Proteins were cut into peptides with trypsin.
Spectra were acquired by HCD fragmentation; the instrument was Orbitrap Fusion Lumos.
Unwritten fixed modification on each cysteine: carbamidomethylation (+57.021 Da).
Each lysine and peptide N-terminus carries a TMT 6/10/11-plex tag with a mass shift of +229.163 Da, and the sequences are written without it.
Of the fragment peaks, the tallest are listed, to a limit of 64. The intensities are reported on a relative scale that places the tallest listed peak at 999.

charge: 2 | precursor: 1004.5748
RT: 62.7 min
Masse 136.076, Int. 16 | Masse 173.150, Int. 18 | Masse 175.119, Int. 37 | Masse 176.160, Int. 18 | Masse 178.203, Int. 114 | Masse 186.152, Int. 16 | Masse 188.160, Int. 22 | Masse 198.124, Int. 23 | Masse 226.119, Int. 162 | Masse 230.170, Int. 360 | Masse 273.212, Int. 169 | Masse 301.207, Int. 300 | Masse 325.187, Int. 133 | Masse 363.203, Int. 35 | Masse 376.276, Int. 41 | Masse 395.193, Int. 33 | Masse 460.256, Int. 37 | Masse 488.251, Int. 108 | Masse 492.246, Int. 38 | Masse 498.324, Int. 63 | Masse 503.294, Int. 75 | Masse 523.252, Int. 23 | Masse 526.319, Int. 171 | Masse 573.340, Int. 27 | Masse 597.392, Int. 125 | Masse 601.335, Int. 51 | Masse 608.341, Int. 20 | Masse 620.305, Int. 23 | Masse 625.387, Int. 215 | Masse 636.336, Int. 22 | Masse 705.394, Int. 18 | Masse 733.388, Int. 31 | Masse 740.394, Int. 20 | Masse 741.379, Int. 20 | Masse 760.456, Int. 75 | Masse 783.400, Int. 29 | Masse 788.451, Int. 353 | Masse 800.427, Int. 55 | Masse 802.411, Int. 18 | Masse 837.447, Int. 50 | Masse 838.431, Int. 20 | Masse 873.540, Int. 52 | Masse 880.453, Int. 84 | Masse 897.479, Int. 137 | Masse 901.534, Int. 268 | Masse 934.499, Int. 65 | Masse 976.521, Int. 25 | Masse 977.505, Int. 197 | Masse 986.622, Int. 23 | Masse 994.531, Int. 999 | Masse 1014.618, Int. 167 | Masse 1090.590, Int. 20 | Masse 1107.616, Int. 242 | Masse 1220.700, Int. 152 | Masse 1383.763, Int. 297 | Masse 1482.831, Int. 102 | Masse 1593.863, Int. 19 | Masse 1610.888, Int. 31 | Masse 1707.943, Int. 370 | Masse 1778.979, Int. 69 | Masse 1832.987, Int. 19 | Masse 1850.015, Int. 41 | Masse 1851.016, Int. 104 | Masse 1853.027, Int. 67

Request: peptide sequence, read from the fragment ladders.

The 2+ precursor at m/z 1004.5748 corresponds to a neutral mass of 2007.135 Da.

Stepping through the y ions from the C-terminus, beginning from water plus a proton (19.018):
y1 175.119: +156.101 = R
y? 503.294: +328.175 = an unread stretch
y? 800.427: +297.133 = an unread stretch
y? 897.479: +97.052 = P
y? 994.531: +97.052 = P
y? 1107.616: +113.085 = L/I
y? 1220.700: +113.084 = L/I
y? 1383.763: +163.063 = Y
y? 1482.831: +99.068 = V
y? 1610.888: +128.057 = Q
y? 1707.943: +97.055 = P
From the final y ion to the full peptide (MH+): 300.20 = A with the terminal +229.16

b series, read from the N-terminus, beginning at a proton (1.007):
b1 301.207: +300.200 = A with the terminal +229.16
b3 526.319: +225.112 = a mass that would fit P + Q
b4 625.387: +99.068 = V
b5 788.451: +163.064 = Y
b6 901.534: +113.083 = L/I
b7 1014.618: +113.084 = L/I

Partial sequence: APQVYLLPP<297.133><328.175>R. Mass does not tell L from I, so L stands for either.

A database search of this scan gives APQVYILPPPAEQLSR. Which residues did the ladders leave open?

297.133: PAE, 297.132 by calculation
328.175: QLS, 328.175 by calculation
Total: 2007.136 Da calculated, 2007.135 Da from the precursor.

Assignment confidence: 0.99
Peak assignments: 136.076 -> Y immonium; 175.119 -> y1; 198.124 -> internal PQ-28; 226.119 -> internal PQ; 230.170 -> cleaved tag; 273.212 -> a1; 301.207 -> b1; 325.187 -> internal PQV; 363.203 -> internal PPPA; 395.193 -> internal PPAE; 488.251 -> internal PQVY; 492.246 -> internal PPPAE; 498.324 -> a3; 503.294 -> y4; 523.252 -> internal PPAEQ; 526.319 -> b3; 597.392 -> a4; 601.335 -> internal PQVYI; 620.305 -> internal PPPAEQ; 625.387 -> b4; 636.336 -> internal PPAEQL; 760.456 -> a5; 783.400 -> y7-17; 788.451 -> b5; 800.427 -> y7; 873.540 -> a6; 880.453 -> y8-17; 897.479 -> y8; 901.534 -> b6; 976.521 -> y9-18; 977.505 -> y9-17; 986.622 -> a7; 994.531 -> y9; 1014.618 -> b7; 1090.590 -> y10-17; 1107.616 -> y10; 1220.700 -> y11; 1383.763 -> y12; 1482.831 -> y13; 1593.863 -> y14-17; 1610.888 -> y14; 1707.943 -> y15